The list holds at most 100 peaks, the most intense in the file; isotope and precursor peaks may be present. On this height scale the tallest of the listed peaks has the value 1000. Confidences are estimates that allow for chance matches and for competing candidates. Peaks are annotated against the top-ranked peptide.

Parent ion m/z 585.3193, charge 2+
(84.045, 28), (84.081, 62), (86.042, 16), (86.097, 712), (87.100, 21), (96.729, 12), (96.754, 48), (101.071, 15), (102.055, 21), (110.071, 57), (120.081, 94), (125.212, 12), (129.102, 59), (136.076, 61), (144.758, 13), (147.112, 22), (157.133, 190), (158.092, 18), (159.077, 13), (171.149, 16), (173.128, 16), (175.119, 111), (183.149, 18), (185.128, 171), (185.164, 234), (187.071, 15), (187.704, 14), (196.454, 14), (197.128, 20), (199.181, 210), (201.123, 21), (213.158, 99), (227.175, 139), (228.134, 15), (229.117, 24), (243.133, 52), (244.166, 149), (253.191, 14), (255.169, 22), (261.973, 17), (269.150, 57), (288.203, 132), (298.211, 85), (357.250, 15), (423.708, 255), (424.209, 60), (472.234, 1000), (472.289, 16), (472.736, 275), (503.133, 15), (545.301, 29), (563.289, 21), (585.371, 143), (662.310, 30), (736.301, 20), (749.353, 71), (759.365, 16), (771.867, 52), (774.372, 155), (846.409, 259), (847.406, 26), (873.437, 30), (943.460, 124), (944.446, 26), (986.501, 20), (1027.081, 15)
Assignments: [(175.119, "y1 +R"), (563.289, "y4 +WTT"), (749.353, "y6 +GE"), (846.409, "y7 +P"), (423.708, "y7++"), (943.460, "y8 +P"), (472.234, "y8++"), (227.175, "b2 +IL"), (158.092, "y1-NH3"), (199.181, "a2"), (159.077, "internal-GE-CO"), (187.071, "internal-GE"), (84.045, "imm. E-H2O"), (86.097, "imm. L/I"), (102.055, "imm. E"), (87.100, "imm. L/I isotope"), (424.209, "y7++ isotope"), (472.736, "y8++ isotope"), (847.406, "y7 isotope")]
Call: ILPPGEWTTR [99%]
Modified residues: none; Chemical formula: C54H84N14O15; Precursor mass error: -0.0 ppm; Matched intensity: 58%; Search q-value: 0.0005; Source protein: AP-2 complex subunit alpha (TRIADDRAFT_19420, B3RL03); Protein positions: 181-190; Neutral mass: 1168.624 Da; Order not shown by the fragments: G5-E6, W7-T9

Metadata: Sample: Trichoplax sp. H2. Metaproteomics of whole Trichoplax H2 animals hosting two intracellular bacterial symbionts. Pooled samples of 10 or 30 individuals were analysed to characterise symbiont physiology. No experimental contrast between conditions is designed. Sample details: material: whole animals. Digestion: trypsin. Instrument used: Q Exactive. Fragmentation used: HCD.